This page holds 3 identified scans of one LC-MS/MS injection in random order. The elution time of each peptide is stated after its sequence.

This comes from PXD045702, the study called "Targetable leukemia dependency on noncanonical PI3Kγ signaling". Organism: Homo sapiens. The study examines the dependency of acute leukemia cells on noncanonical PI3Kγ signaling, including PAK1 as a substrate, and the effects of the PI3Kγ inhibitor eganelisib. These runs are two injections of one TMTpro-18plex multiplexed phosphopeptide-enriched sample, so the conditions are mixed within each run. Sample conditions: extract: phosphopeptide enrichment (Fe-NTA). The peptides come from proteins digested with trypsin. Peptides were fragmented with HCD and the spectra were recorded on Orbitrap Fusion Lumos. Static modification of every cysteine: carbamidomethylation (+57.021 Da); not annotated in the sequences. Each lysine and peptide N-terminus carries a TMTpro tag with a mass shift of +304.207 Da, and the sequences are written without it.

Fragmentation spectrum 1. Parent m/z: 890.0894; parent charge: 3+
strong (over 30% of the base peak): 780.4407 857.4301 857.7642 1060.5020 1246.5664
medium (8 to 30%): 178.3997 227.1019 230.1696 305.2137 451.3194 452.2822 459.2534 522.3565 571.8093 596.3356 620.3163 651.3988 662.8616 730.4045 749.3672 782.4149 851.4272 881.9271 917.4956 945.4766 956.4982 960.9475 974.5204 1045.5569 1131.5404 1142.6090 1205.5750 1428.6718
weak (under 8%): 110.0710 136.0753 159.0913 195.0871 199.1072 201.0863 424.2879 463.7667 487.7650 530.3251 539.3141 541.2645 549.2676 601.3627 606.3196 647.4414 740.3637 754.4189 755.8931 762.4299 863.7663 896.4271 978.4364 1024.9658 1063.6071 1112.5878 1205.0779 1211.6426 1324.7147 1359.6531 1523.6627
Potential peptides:
#1 FSGWYDADLS(+79.97)PAGHEEAK (confidence 99%)
Peak assignments:
p-H3PO4 3+ isotope: 857.7642
p-H3PO4 3+: 857.4301
b6: 1060.5020
b8: 1246.5664
y4: 780.4407
y1: 451.3194
y8 2+: 571.8093
y3: 651.3988
y10-H3PO4 2+: 662.8616
y2: 522.3565
b4: 782.4149
b1: 452.2822
y6: 974.5204
b10-H3PO4: 1428.6718
y5 2+: 459.2534
b7: 1131.5404
y7: 1045.5569
y8: 1142.6090
b3: 596.3356
y5: 917.4956
intact tag: 305.2137
b5: 945.4766
H immonium: 110.0710
b2: 539.3141
y12-H3PO4 2+: 755.8931
b16-H3PO4 2+: 1024.9658
y6 2+: 487.7650
y9-H3PO4: 1211.6426
b9: 1359.6531
y9-H3PO4 2+: 606.3196
y10-H3PO4: 1324.7147
int EA: 201.0863
a1: 424.2879
W immonium: 159.0913
a4: 754.4189
int GH: 195.0871
y4-H2O: 762.4299
Y immonium: 136.0753
Retention time: 79.6 min

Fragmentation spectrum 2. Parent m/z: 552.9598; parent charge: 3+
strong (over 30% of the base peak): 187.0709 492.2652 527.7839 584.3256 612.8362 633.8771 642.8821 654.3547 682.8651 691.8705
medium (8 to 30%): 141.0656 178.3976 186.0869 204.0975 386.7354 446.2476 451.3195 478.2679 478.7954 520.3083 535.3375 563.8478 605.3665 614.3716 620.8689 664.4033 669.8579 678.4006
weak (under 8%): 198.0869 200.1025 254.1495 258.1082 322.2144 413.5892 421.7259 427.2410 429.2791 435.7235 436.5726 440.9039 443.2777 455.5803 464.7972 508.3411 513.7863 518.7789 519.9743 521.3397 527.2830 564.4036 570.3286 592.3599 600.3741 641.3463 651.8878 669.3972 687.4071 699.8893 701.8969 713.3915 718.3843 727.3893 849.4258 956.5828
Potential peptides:
#1 RLS(+79.97)ELALGTGAQG (confidence 99%)
Peak assignments:
b6 2+: 527.7839
b10-H3PO4 2+: 642.8821
b7 2+: 584.3256
b10-H2O 2+: 682.8651
b5 2+: 492.2652
b9-H2O 2+: 654.3547
b8 2+: 612.8362
b10 2+: 691.8705
y2-NH3: 187.0709
y2-H2O: 186.0869
b6-H3PO4 2+: 478.7954
b8-H3PO4 2+: 563.8478
b7-H3PO4 2+: 535.3375
b4-H3PO4 2+: 386.7354
y2: 204.0975
b11-H3PO4 2+: 678.4006
b9-H3PO4 2+: 614.3716
b4 2+: 435.7235
int AQ: 200.1025
b3-H3PO4 2+: 322.2144
b5-H3PO4 2+: 443.2777
b11 2+: 727.3893
y3-NH3: 258.1082
b6-H3PO4: 956.5828
b6-H2O 2+: 518.7789
b11-H2O 2+: 718.3843
Retention time: 65.6 min

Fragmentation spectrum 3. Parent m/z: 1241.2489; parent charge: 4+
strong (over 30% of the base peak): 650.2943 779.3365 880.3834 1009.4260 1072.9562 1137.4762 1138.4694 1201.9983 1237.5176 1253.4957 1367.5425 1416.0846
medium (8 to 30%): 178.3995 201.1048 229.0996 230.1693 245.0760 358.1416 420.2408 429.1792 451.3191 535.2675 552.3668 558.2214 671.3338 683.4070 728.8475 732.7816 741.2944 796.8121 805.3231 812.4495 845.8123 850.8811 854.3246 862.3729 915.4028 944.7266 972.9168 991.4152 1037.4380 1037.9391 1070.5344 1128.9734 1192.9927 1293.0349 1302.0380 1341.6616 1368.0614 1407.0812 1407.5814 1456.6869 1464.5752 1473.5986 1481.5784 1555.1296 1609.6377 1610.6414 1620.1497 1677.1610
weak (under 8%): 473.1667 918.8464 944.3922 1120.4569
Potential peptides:
#1 DDDETEEDNNQDEYDPMEAEEAEDEEDDRDEEEMTK (confidence 99%)
Peak assignments:
y21 2+: 1416.0846
b6: 1009.4260
b7: 1138.4694
b4: 779.3365
b5: 880.3834
y18 2+: 1237.5176
b8: 1253.4957
y15 2+: 1072.9562
b3: 650.2943
y17 2+: 1201.9983
b9: 1367.5425
y16 2+: 1137.4762
y13 2+: 972.9168
y21-NH3 2+: 1407.5814
y14 2+ isotope: 1037.9391
y1: 451.3191
y19 2+: 1302.0380
b5-H2O: 862.3729
y2: 552.3668
y22 2+: 1473.5986
int PME: 358.1416
y12 2+: 915.4028
y3: 683.4070
y21 3+ isotope: 944.7266
y14 2+: 1037.4380
b2: 535.2675
y23 2+: 1555.1296
b6-H2O: 991.4152
b10: 1481.5784
y16-NH3 2+: 1128.9734
y9 2+: 728.8475
int PM-CO: 201.1048
y21-H2O 2+: 1407.0812
int PMEA: 429.1792
int PM: 229.0996
y24-H2O 2+: 1610.6414
y19-H2O 2+: 1293.0349
y11 2+: 850.8811
y4: 812.4495
b1: 420.2408
y8 2+: 671.3338
y6: 1070.5344
int DE: 245.0760
y8: 1341.6616
int PMEAE: 558.2214
y17-H2O 2+: 1192.9927
b11: 1609.6377
y9: 1456.6869
y25 2+: 1677.1610
b7-H2O: 1120.4569
y21 3+: 944.3922
int DPME: 473.1667
Retention time: 48.2 min